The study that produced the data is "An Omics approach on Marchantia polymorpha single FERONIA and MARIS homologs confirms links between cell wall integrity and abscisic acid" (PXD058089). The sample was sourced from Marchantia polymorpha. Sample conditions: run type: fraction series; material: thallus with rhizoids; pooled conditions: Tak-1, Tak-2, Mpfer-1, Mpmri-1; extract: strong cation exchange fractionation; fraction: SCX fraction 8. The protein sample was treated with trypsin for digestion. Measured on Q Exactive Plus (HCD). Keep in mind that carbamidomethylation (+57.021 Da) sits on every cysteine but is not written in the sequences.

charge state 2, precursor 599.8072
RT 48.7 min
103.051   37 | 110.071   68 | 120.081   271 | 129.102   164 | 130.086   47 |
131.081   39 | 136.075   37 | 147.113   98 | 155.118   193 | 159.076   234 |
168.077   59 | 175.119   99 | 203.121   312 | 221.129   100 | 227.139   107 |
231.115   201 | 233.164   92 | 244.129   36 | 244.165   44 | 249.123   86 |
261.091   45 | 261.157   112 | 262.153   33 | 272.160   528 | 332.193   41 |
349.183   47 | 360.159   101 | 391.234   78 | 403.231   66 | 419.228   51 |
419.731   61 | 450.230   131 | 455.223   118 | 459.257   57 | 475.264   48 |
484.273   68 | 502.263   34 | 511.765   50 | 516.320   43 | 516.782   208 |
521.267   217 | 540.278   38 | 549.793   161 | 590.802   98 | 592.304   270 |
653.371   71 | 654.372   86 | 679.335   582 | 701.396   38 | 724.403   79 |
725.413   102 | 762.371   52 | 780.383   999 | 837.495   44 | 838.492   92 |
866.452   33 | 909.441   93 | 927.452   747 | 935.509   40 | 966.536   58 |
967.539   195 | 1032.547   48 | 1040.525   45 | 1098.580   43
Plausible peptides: {"TGLFTSAATSSR": "high"}
Modifications: none
Molecular formula: C50H83N15O19
Theoretical neutral mass: 1197.5990 Da
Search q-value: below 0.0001
Measured neutral mass: 1197.600 Da
Residues whose order the peaks leave open: T1-G2
Fragment annotation: 120.081 imm(F) | 131.081 a2 | 159.076 b2 | 175.119 y1 | 221.129 internal FT-CO | 244.129 internal AAT | 244.165 a3 | 249.123 internal FT | 262.153 y2 | 272.160 b3 | 349.183 y3 | 391.234 a4 | 419.228 b4 | 450.230 y4 | 455.223 y9-H2O^2 | 502.263 b5-H2O | 511.765 y10-H2O^2 | 521.267 y5 | 540.278 y11-H2O^2 | 590.802 parent-H2O^2 | 592.304 y6 | 679.335 y7 | 762.371 y8-H2O | 780.383 y8 | 909.441 y9-H2O | 927.452 y9
Likely interfering peptide: VMELAHIAANK [z=2] - 147.113 y1 | 231.115 b2 | 261.157 y2 | 332.193 y3 | 360.159 b3 | 403.231 y4 | 653.371 y6 | 837.495 y8 | 966.536 y9